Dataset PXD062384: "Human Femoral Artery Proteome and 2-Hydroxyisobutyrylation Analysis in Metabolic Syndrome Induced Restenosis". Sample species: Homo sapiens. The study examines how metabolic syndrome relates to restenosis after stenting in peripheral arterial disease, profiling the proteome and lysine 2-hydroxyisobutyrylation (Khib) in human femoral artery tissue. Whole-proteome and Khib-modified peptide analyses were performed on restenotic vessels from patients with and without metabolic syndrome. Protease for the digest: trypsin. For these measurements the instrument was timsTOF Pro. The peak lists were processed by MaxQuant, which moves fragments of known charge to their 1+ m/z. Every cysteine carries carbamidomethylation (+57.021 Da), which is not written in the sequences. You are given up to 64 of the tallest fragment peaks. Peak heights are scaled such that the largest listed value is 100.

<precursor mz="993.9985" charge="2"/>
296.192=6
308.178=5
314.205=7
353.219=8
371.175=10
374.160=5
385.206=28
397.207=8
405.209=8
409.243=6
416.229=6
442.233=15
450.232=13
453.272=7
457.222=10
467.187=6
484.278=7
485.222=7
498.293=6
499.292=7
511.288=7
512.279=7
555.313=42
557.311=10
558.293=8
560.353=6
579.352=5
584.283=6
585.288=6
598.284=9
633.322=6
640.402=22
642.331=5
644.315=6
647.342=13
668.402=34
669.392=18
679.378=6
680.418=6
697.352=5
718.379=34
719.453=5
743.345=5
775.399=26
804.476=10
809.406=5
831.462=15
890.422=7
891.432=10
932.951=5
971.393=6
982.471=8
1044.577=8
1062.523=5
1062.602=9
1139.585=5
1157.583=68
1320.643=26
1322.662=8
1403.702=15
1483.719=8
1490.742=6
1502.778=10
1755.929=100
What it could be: {"CAPGVVGPAEADIDFDIIK": "60%"}
Precursor neutral mass: 1985.982 Da
Interpreted peaks: 457.22: a5, 485.22: b5, 584.28: b6, 809.41: b9, 1403.70: y13, 1502.78: y14, 1755.93: y17